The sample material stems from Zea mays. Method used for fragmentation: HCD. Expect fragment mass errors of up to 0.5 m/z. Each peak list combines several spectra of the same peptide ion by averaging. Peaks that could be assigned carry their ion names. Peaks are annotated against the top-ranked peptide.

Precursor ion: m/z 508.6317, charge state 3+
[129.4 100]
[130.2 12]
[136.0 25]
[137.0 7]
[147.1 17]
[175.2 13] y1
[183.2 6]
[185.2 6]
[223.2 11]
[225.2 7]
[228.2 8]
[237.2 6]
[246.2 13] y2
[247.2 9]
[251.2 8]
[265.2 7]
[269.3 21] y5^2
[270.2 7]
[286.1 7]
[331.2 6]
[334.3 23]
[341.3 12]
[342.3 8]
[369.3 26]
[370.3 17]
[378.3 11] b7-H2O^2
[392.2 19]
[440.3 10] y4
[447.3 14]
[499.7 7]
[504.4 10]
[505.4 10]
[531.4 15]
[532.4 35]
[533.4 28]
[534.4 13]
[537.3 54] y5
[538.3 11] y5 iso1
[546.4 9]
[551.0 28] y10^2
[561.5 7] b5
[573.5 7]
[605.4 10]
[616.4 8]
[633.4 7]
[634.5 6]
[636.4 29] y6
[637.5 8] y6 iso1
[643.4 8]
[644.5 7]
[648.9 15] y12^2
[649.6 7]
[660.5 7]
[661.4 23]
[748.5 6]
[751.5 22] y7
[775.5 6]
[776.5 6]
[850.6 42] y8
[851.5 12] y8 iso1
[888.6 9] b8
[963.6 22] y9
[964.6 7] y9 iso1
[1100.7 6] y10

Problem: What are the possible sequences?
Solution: VKPVHIVDVPGHAR
ID confidence: near certain

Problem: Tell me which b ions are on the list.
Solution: b5 and b8.

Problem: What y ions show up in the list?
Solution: y1, y2, y4, y5, y6, y7, y8, y9, y10 and y12.

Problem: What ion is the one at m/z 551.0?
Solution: You are looking at y10^2 at m/z 551.0, which corresponds to the last 10 residues (HIVDVPGHAR), charge 2+.